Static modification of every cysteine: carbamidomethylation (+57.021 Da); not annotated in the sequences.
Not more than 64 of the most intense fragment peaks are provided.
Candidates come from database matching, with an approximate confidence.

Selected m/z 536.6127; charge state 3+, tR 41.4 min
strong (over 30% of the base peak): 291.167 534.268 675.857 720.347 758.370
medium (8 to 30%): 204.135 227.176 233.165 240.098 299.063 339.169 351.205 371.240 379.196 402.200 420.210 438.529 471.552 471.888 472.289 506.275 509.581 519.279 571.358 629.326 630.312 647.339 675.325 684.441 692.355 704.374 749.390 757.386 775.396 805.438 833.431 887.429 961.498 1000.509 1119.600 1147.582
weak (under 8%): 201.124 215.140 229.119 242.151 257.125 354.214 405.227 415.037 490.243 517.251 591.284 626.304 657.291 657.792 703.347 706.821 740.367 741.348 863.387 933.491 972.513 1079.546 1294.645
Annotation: 204.135 (y2 +GK), 291.167 (y3 +S), 420.210 (y4 +E), 519.279 (y5 +V), 647.339 (y6 +Q), 775.396 (y7 +Q), 405.227 (b3 +RFT), 534.268 (b4 +E), 720.347 (b5 +W), 833.431 (b6 +L), 961.498 (b7 +Q), 402.200 (y4-H2O), 629.326 (y6-H2O), 630.312 (y6-NH3), 757.386 (y7-H2O), 758.370 (y7-NH3), 379.196 (y7-H2O++), 506.275 (a4), 692.355 (a5), 805.438 (a6), 933.491 (a7), 201.124 (internal-VE-CO), 229.119 (internal-VE), 242.151 (internal-LQ), 257.125 (internal-QQ)
Suggested sequence: RFTEWLQQVESGK
Estimated confidence: firm, 99%
PTMs: none; Calculated monoisotopic mass: 1606.8104 Da; Precursor mass error: +3.7 ppm; Matched intensity: 57%; Bond coverage: 9 of 12; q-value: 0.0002; Protein match: Glyoxylate reductase/hydroxypyruvate reductase-like (LOC113515952, A0A6J1WUH6); Protein's organism: Galleria mellonella; Order not fixed by the main ion series: R1-T3, G12-K13

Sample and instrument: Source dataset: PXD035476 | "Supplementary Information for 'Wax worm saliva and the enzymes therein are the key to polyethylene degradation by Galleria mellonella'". In terms of species, the sample is from Galleria mellonella. Conditions of this sample: material: saliva; time: larva; medium: beeswax. Proteolytic enzyme: trypsin. For these measurements the instrument was Q Exactive HF.